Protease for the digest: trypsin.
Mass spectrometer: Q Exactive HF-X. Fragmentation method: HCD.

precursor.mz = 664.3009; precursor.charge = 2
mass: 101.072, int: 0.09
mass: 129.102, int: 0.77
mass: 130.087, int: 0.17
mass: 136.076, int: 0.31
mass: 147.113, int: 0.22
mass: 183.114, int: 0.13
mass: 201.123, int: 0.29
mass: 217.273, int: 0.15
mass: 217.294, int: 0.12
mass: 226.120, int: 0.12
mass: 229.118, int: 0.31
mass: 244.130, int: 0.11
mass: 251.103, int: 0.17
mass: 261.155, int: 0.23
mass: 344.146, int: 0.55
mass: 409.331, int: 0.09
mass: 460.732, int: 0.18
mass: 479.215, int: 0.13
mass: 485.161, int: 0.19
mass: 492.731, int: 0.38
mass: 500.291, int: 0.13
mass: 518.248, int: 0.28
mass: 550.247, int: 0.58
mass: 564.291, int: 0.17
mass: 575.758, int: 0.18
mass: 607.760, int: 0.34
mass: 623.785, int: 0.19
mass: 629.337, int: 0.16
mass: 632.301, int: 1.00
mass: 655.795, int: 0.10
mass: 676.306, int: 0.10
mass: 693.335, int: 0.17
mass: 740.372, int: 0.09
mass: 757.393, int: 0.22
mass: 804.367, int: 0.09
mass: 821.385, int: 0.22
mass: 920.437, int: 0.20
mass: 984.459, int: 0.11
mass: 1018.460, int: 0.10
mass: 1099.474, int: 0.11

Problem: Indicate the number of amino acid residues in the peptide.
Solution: The peptide is 10 residues long.

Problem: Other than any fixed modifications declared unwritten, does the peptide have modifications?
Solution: Yep: oxidation on M8.

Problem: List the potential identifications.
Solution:
  LDDYQERM[+15.9949]NK | 0.99

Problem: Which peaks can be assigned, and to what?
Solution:
101.072: imm. Q
129.102: y1-18
130.087: y1-17
136.076: imm. Y
147.113: y1
201.123: a2
229.118: b2
244.130: y2-17
261.155: y2
344.146: b3
460.732: y7-64^2
492.731: y7^2
500.291: y4-64
518.248: y8-64^2
550.247: y8^2
564.291: y4
575.758: y9-64^2
607.760: y9^2
629.337: y5-64
632.301: prec-64^2
655.795: prec-17^2
676.306: y5-17
693.335: y5
757.393: y6-64
804.367: y6-17
821.385: y6
984.459: y7
1099.474: y8

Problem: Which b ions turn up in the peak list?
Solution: b2 and b3.

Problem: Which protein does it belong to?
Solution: Caprin-1 (Caprin1, Q60865), residues 73 to 82.